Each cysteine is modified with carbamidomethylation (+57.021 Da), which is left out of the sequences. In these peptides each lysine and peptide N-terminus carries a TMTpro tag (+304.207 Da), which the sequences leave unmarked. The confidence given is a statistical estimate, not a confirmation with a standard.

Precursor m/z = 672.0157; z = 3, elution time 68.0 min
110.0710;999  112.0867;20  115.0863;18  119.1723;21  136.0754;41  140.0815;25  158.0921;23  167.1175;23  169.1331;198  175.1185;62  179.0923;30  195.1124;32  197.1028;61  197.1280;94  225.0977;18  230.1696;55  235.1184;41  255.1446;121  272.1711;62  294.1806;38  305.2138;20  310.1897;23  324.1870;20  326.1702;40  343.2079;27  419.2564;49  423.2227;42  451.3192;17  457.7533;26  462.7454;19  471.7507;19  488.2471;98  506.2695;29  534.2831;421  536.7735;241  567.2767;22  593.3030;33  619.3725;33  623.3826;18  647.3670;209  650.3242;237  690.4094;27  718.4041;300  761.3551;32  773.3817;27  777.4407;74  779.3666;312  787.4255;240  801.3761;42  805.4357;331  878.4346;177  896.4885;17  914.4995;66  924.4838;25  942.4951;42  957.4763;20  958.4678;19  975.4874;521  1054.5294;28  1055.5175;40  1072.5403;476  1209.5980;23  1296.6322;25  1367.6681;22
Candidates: {"NDIASHPPVEGSYAPR": 0.99}
Calculated monoisotopic mass: 2013.0240 Da; Matched intensity: 95%; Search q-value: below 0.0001; Protein's organism: Homo sapiens; Residues whose order the peaks leave open: none
Peak annotations:
110.0710 → immonium H
975.4874 → y9
1072.5403 → y10
534.2831 → b2
805.4357 → b5
779.3666 → y7
718.4041 → b4
536.7735 → y10²⁺
787.4255 → b5-H2O
650.3242 → y6
647.3670 → b3
169.1331 → int PV-CO
878.4346 → y8
255.1446 → y2-NH3
488.2471 → y9²⁺
197.1280 → int PV
777.4407 → a5
914.4995 → a6
272.1711 → y2
175.1185 → y1
197.1028 → int SH-CO
419.2564 → b1
423.2227 → int PPVE
942.4951 → b6
136.0754 → immonium Y
235.1184 → int HP
1055.5175 → y10-NH3
326.1702 → int PVE
294.1806 → int PPV
619.3725 → a3
593.3030 → y5
195.1124 → int PP
761.3551 → y7-H2O
506.2695 → y4
1054.5294 → y10-H2O
690.4094 → a4
343.2079 → y3
924.4838 → b6-H2O
1296.6322 → y12
167.1175 → int PP-CO
158.0921 → y1-NH3
1209.5980 → y11
1367.6681 → y13
567.2767 → int PPVEGS
305.2138 → whole tag
112.0867 → immonium R-NH3
957.4763 → y9-H2O
958.4678 → y9-NH3
471.7507 → b6²⁺
462.7454 → b6-H2O²⁺
225.0977 → int SH

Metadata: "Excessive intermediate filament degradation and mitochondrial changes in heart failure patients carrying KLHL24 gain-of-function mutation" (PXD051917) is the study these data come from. The sample was prepared from Homo sapiens. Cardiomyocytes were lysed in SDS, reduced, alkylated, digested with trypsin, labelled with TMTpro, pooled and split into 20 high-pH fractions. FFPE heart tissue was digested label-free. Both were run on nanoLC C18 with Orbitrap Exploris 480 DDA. The proteins underwent trypsin digestion. MS/MS on Orbitrap Exploris 480, fragmentation by HCD.